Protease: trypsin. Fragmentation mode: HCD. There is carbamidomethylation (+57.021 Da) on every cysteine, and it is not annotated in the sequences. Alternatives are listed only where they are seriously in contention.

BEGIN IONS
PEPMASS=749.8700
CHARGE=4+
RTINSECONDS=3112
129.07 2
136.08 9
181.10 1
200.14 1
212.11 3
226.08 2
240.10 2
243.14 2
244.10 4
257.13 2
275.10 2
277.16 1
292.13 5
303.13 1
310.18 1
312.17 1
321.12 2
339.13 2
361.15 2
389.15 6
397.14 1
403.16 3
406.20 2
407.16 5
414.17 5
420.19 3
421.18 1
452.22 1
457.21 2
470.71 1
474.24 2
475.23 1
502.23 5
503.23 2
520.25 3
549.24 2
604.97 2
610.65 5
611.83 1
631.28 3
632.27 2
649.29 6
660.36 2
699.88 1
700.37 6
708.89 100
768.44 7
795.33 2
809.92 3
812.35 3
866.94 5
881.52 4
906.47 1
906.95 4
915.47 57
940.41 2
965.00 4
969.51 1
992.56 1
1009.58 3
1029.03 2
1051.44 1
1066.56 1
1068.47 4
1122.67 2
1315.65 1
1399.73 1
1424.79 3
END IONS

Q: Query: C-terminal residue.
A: Arginine (R).

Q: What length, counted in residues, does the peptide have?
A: Length: 24 residues.

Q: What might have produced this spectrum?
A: ENYLEYQQVPNSDPPRYQFLWGPR, very strong

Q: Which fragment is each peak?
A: 136.08 immonium Y, 212.11 internal PN, 226.08 b2-H2O, 243.14 internal LE, 244.10 b2, 257.13 internal QQ, 277.16 internal YL, 292.13 internal YQ, 312.17 y3-NH3, 389.15 b3-H2O, 403.16 internal EYQ-H2O, 406.20 internal YLE, 407.16 b3, 414.17 internal PNSD, 420.19 internal YQQ, 421.18 internal EYQ, 502.23 b4-H2O, 520.25 b4, 549.24 internal EYQQ, 610.65 y15³⁺, 611.83 y9²⁺, 631.28 b5-H2O, 649.29 b5, 660.36 y10²⁺, 700.37 y11-NH3²⁺, 708.89 y11²⁺, 795.33 b6-NH3, 809.92 y13²⁺, 812.35 b6, 866.94 y14²⁺, 906.95 y15-NH3²⁺, 915.47 y15²⁺, 940.41 b7, 965.00 y16²⁺, 1029.03 y17²⁺, 1051.44 b8-NH3, 1066.56 y8, 1068.47 b8, 1399.73 y11-NH3

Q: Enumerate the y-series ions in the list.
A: y8, y9, y10, y11, y13, y14, y15, y16 and y17.

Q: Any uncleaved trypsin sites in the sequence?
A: 1 found, after R16.

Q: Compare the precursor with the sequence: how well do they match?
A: Theoretical m/z = 749.8636, thus error = +8.5 ppm.